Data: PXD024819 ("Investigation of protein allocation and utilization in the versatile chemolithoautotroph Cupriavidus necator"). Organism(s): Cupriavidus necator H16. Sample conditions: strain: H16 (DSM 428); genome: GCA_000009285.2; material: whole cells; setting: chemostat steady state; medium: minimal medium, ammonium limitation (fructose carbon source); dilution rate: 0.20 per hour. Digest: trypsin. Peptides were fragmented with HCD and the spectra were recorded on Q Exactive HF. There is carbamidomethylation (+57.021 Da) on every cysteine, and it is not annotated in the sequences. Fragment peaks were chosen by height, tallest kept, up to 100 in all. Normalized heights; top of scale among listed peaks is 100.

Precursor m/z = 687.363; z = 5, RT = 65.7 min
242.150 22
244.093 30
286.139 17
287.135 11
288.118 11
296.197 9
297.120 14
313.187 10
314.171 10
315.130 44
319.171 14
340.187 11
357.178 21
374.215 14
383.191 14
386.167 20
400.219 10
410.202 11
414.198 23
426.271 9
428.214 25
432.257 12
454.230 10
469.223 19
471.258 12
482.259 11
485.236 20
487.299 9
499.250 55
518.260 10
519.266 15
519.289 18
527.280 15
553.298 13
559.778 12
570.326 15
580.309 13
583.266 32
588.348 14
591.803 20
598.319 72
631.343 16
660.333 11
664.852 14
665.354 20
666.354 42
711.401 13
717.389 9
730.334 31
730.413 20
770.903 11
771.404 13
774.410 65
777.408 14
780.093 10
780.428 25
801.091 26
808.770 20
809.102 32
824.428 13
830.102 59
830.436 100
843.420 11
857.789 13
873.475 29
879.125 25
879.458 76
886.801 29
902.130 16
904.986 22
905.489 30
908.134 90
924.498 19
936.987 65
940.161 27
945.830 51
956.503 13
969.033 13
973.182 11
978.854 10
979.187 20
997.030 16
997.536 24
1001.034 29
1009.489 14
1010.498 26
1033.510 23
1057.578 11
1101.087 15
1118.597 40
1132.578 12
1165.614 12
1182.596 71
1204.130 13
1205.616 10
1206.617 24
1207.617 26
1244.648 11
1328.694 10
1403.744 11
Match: ALGDAAVLSFSAESIKPLITEHPELIFNFM(ox)R (0.99)
Calculated monoisotopic mass: 3431.7799 Da; Explained intensity: 60%; Bond coverage: 20 of 30; Source protein: Cyclic nucleotide-binding domain-containing protein (hoxI, Q79IN9); Position in protein: 105-135; Organism: Cupriavidus necator; Neutral mass: 3431.779 Da
Fragment annotation:
- 242.150: b3
- 244.093: internal GDA
- 286.139: internal LGD
- 288.118: internal SAE
- 315.130: internal GDAA
- 340.187: internal PEL
- 357.178: b4
- 400.219: a5
- 410.202: b5-H2O
- 426.271: internal SIKP
- 428.214: b5
- 469.223: y3
- 471.258: a6
- 499.250: b6
- 519.266: y4-CH4SO
- 570.326: a7
- 580.309: b7-H2O
- 583.266: y4
- 591.803: y9^2
- 598.319: b7
- 660.333: y10^2
- 711.401: b8
- 730.334: y5
- 777.408: y19^3
- 780.428: b9-H2O
- 801.091: y20^3
- 830.102: y21^3
- 830.436: y21^3+i
- 843.420: y6
- 879.125: y22^3
- 879.458: y14-H2O^2
- 904.986: y15-CH4SO^2
- 905.489: y15-CH4SO^2+i
- 908.134: y23^3
- 936.987: y15^2
- 945.830: y24^3
- 956.503: y7
- 969.033: y16-CH4SO^2
- 978.854: y25^3
- 979.187: y25^3+i
- 1001.034: y16^2
- 1057.578: b21^2
- 1101.087: y18^2
- 1118.597: y9-CH4SO
- 1165.614: y19^2
- 1182.596: y9
- 1244.648: y21^2